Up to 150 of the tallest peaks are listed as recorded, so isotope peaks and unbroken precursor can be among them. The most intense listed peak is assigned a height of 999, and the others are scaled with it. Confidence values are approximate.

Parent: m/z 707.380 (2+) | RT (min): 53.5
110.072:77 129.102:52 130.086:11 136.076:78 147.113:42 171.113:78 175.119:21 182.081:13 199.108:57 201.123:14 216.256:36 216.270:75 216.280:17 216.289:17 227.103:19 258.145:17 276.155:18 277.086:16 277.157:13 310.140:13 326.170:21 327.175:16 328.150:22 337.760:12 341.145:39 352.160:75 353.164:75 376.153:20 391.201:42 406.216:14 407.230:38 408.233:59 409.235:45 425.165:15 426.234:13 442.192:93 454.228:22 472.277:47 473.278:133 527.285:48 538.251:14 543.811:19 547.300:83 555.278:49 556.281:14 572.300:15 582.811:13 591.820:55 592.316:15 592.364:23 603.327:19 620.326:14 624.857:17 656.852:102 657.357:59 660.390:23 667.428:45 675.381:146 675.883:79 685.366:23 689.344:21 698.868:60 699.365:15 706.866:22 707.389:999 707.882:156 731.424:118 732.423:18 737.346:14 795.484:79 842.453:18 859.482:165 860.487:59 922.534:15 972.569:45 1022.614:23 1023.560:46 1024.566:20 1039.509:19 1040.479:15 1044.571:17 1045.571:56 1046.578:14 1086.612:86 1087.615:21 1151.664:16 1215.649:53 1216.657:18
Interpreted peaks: no ion series assigned
Top candidate: no reliable match
Observed mass: 1412.745 Da

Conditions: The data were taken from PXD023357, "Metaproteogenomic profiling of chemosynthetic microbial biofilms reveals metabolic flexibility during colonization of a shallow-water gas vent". The sample: organism: microbial mat metagenome (Epsilon- and Gammaproteobacteria); material: filamentous microbial biofilm; setting: shallow-water marine gas vent, about 3 m depth; extract: total protein, Laemmli buffer and urea, in-gel trypsin digest; method: label-free nanoLC-MS/MS, C18, Q Exactive HF, data-dependent acquisition. The enzyme used for digestion was trypsin.